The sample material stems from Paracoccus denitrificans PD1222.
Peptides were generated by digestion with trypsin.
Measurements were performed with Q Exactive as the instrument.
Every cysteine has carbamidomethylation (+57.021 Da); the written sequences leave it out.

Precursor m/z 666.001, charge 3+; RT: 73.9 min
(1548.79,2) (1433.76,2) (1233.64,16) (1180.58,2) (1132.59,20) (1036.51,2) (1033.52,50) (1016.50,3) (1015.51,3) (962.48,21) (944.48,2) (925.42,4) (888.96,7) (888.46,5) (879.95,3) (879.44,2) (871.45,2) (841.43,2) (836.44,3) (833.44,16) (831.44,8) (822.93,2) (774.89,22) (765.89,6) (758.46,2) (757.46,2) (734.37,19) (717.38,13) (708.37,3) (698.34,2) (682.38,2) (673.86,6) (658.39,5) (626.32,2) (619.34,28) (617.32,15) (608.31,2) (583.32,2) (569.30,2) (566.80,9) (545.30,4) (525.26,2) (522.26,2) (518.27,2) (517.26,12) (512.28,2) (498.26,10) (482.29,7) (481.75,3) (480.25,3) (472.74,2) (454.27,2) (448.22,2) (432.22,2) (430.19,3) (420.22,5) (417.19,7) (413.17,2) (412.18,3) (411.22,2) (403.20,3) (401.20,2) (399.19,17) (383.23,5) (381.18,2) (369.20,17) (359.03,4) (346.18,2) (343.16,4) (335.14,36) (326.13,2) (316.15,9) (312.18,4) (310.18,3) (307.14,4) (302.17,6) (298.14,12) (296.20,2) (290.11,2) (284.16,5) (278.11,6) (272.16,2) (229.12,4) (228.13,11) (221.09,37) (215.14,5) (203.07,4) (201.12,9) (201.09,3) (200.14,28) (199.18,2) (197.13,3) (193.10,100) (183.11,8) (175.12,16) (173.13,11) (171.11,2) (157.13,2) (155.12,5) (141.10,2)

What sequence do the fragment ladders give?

Precursor m/z = 666.001, charge = 3+, neutral mass = 1994.981 Da.

Stepping through the y ions from the C-terminus, beginning from water plus a proton (19.018):
y1 175.12: +156.10 = R
y2 312.18: +137.06 = H
y3 369.20: +57.02 = G
y4 482.29: +113.09 = L/I
y5 619.34: +137.05 = H
y6 734.37: +115.03 = D
y7 833.44: +99.07 = V
y8 962.48: +129.04 = E
y9 1033.52: +71.04 = A
y10 1132.59: +99.07 = V
y11 1233.64: +101.05 = T
y13 1433.76: +200.12 = a gap, perhaps L/I + S, or T + V
y14 1548.79: +115.03 = D
Final y -> MH+: 447.20 = residues not identified by this step

With a proton (1.007) as the starting point, the b ladder from the N-terminus reads:
b2 221.09: +220.08 = a gap, perhaps G + Y
b3 335.14: +114.05 = N
b4 448.22: +113.08 = L/I

Together the steps give <gap 220.08>NLD<gap 200.12>TVAEVDHLGHR, with each open stretch written as its mass. Read L as L or I.

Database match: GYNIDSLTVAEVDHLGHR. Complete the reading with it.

220.08 Da is GY, whose residues add up to 220.085.
200.12 Da is SL, whose residues add up to 200.116.
Its calculated mass is 1994.981 Da, and the precursor gives 1994.981.

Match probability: 99%
Fragment annotation:
int(VA) 171.11
int(SL-CO) 173.13
y1+ 175.12
int(SL-H2O) 183.11
a2+ 193.10
int(LT-H2O) 197.13
int(NI-CO) 200.14
int(AE) 201.09
int(SL) 201.12
int(DS) 203.07
int(LT) 215.14
b2+ 221.09
int(NI) 228.13
int(ID) 229.12
int(TVA) 272.16
int(YN) 278.11
int(SLT-H2O) 284.16
int(IDS-H2O) 298.14
int(SLT) 302.17
a3+ 307.14
y5++ 310.18
y2+ 312.18
int(IDS) 316.15
b3+ 335.14
int(NID) 343.16
y3+ 369.20
a4+ 420.22
int(NIDS) 430.19
b4+ 448.22
y8-H2O++ 472.74
y8++ 481.75
y4+ 482.29
y9++ 517.26
y10++ 566.80
y11-H2O++ 608.31
y11++ 617.32
y5+ 619.34
y12++ 673.86
y13-H2O++ 708.37
y13++ 717.38
y6+ 734.37
y14-H2O++ 765.89
y14++ 774.89
y15-NH3++ 822.93
y15++ 831.44
y7+ 833.44
y16-H2O++ 879.44
y16-H2O++ 13C 879.95
y16++ 888.46
y16++ 13C 888.96
y8-H2O+ 944.48
y8+ 962.48
y9-H2O+ 1015.51
b10-H2O+ 1016.50
y9+ 1033.52
y10+ 1132.59
y11+ 1233.64
y13+ 1433.76
y14+ 1548.79